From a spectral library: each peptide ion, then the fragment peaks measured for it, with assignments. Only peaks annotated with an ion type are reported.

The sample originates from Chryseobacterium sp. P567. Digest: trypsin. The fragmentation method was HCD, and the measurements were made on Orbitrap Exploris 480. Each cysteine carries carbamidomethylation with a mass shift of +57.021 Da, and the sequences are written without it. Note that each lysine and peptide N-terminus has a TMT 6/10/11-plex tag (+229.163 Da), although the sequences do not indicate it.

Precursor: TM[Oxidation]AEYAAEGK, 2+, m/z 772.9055
230.170  10% "tag ion"
303.222  2% "a1"
331.217  4% "b1"
376.275  2% "y1"
414.255  2% "b2-CH4SO"
433.297  8% "y2"
485.291  1% "b3-CH4SO"
562.339  4% "y3"
614.334  5% "b4-CH4SO"
633.376  4% "y4"
678.331  2% "b4"
704.413  6% "y5"
740.905  100% "precursor-CH4SO++"
763.906  1% "precursor-H2O++"
777.398  3% "b5-CH4SO"
841.397  1% "b5"
848.434  3% "b6-CH4SO"
867.475  5% "y6"
912.436  1% "b6"
919.469  2% "b7-CH4SO"
996.519  3% "y7"
1048.514  3% "b8-CH4SO"
1067.553  3% "y8"
1112.513  1% "b8"
1150.591  3% "y9-CH4SO"
Probability: 0.99

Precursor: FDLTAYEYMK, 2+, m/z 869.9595
120.081  4% "immonium F"
136.076  10% "immonium Y"
230.170  100% "tag ion"
293.114  2% "int YE"
349.244  14% "a1"
376.276  42% "y1"
377.239  21% "b1"
456.177  2% "int YEY"
492.266  98% "b2"
507.316  29% "y2"
577.355  7% "a3"
605.349  30% "b3"
670.379  40% "y3"
678.401  7% "a4"
688.385  6% "b4-H2O"
706.397  38% "b4"
749.437  7% "a5"
759.424  5% "b5-H2O"
777.434  41% "b5"
781.412  3% "y4-H2O"
799.421  23% "y4"
860.954  14% "precursor-H2O++"
912.502  9% "a6"
940.498  23% "b6"
962.484  30% "y5"
1033.522  27% "y6"
1041.547  6% "a7"
1069.540  46% "b7"
1134.570  25% "y7"
1204.610  6% "a8"
1232.602  24% "b8"
1247.654  28% "y8"
1362.681  16% "y9"
1363.652  12% "b9"
Probability: 0.99

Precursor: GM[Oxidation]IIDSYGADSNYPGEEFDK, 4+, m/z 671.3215
120.081  36% "immonium F"
136.076  100% "immonium Y"
155.081  11% "int PG"
187.071  5% "int AD"
203.066  6% "int DS"
229.118  4% "int ID"
230.170  17% "tag ion"
244.093  5% "int GAD"
263.103  3% "int FD"
284.124  19% "int PGE"
287.192  3% "b1"
317.109  3% "int DSN"
319.689  3% "y3++"
376.276  49% "y1"
407.156  5% "int YGAD"
413.167  14% "int PGEE"
434.227  22% "b2"
483.314  5% "b3-CH4SO"
491.303  46% "y2"
516.764  4% "y7-H2O++"
519.316  12% "a3"
525.769  22% "y7++"
547.311  51% "b3"
596.396  5% "b4-CH4SO"
607.300  4% "y8++"
638.371  36% "y3"
660.396  19% "b4"
711.424  13% "b5-CH4SO"
749.401  4% "y4-H2O"
767.413  19% "y4"
775.422  20% "b5"
798.454  6% "b6-CH4SO"
844.443  16% "b6-H2O"
862.453  25% "b6"
896.458  5% "y5"
953.477  17% "y6"
1007.502  3% "b7-H2O"
1025.516  5% "b7"
1050.530  44% "y7"
1082.539  5% "b8"
Probability: 0.99

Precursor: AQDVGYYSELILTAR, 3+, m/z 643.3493
136.076  100% "immonium Y"
158.092  3% "y1-NH3"
173.092  2% "int TA"
175.119  11% "y1"
189.086  2% "int SE-CO"
199.071  2% "int SE-H2O"
199.180  4% "int LI-CO"
215.138  2% "int LT"
217.082  6% "int SE"
223.107  2% "int YS-CO"
227.176  2% "int LI"
229.129  2% "y2-NH3"
230.170  4% "tag ion"
233.092  4% "int YS-H2O"
243.134  1% "int EL"
246.155  5% "y2"
251.102  3% "int YS"
301.207  2% "b1"
330.167  3% "int SEL"
347.204  10% "y3"
362.135  4% "int YSE-H2O"
380.145  2% "int YSE"
429.265  4% "b2"
443.258  2% "y4-NH3"
460.288  20% "y4"
544.292  28% "b3"
573.371  21% "y5"
686.455  17% "y6"
700.382  53% "b5"
797.484  1% "y7-H2O"
815.497  9% "y7"
835.449  12% "a6"
863.444  31% "b6"
884.519  2% "y8-H2O"
902.529  22% "y8"
1026.509  4% "b7"
1065.593  8% "y9"
1095.526  3% "b8-H2O"
1113.543  2% "b8"
1224.562  1% "b9-H2O"
1242.582  4% "b9"
1285.681  2% "y11"
Probability: 0.99